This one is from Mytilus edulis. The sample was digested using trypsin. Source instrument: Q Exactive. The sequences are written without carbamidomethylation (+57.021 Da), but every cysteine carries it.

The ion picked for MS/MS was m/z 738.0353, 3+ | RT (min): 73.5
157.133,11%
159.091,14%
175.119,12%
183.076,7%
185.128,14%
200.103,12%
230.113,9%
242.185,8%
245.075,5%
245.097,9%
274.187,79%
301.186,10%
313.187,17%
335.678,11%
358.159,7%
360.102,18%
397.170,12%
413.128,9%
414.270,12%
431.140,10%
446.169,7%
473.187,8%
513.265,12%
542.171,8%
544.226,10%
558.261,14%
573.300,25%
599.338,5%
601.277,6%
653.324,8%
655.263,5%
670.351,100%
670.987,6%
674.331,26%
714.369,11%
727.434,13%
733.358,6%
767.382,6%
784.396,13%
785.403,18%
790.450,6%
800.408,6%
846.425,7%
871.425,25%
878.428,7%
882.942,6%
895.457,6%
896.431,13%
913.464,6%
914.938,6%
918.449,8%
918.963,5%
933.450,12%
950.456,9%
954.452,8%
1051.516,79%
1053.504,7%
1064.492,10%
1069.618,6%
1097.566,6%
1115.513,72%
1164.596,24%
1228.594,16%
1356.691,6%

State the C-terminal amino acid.
R (arginine).

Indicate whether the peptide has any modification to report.
The answer is yes: oxidation on M12.

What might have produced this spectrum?
IAQADDELKLPM[Oxidation]SNPPSDVR 99%

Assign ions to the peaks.
157.133 (a2+), 175.119 (y1+), 185.128 (b2+), 200.103 (internal AQ), 230.113 (y4-NH3++), 242.185 (internal LK), 245.075 (internal DE), 245.097 (internal PM[Oxidation]), 274.187 (y2+), 313.187 (b3+), 335.678 (y6++), 358.159 (internal DEL), 360.102 (internal DDE), 397.170 (internal PPSD), 431.140 (internal ADDE), 446.169 (internal PM[Oxidation]SN), 473.187 (internal DDEL), 558.261 (y10++), 573.300 (y5+), 653.324 (y6-NH3+), 670.351 (y6+), 784.396 (y7+), 871.425 (y8+), 882.942 (y16-CH4SO++), 914.938 (y16++), 950.456 (y17++), 1051.516 (y10-CH4SO+), 1115.513 (y10+), 1164.596 (y11-CH4SO+), 1228.594 (y11+), 1356.691 (y12+)

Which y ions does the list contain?
y1, y2, y5, y6, y7, y8, y10, y11, y12, y16 and y17.

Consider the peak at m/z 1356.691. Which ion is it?
Assignment for m/z 1356.691: y12+, i.e. the last 12 residues (KLPMSNPPSDVR), charge 1+.

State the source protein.
MAGUK p55 subfamily member 6,MAGUK p55 subfamily member 2 (MEDL_13447, A0A8S3QQ05), residues 52 to 71; it is shared, with other genes numbering 1.

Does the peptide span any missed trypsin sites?
1, namely after K9.